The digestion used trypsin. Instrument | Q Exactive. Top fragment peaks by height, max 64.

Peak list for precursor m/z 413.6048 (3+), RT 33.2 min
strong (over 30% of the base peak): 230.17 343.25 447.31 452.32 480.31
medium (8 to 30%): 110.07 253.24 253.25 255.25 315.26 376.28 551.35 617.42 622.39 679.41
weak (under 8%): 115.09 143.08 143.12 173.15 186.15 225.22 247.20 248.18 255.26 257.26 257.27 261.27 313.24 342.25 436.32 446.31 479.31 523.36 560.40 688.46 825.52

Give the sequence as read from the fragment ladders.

A precursor at m/z 413.6048 with charge 3+ means a neutral mass of 1237.793 Da.

Start at 19.018 (water plus a proton) and follow the y series from the C-terminus:
y1 376.28: +357.26 = K(+229.16)
y2 447.31: +71.03 = A
y3 560.40: +113.09 = L/I
y4 617.42: +57.02 = G
y5 688.46: +71.04 = A
From the last y ion up to MH+: 550.34 = an unread stretch

For the b series, read from the N-terminus and start from a proton (1.007):
b1 343.25: +342.24 = L/I with the terminal +229.16
b2 480.31: +137.06 = H
b3 551.35: +71.04 = A
b4 622.39: +71.04 = A
b5 679.41: +57.02 = G
End of the b ladder to MH+ - H2O: 541.38 = an unread stretch

The matched peptide is (tmt)-IHAAGIAK(tmt), calculated mass 1237.791 Da. The ladders do not distinguish L from I.

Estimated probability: 0.99
Fragment ions: 480.31 = b2+; 452.32 = a2+; 447.31 = y2+; 343.25 = b1+; 230.17 = intact tag; 551.35 = b3+; 110.07 = Imm-H; 376.28 = y1+; 315.26 = a1+; 679.41 = b5+; 617.42 = y4+; 622.39 = b4+; 523.36 = a3+; 688.46 = y5+; 560.40 = y3+; 143.08 = internal AA; 115.09 = internal AA-CO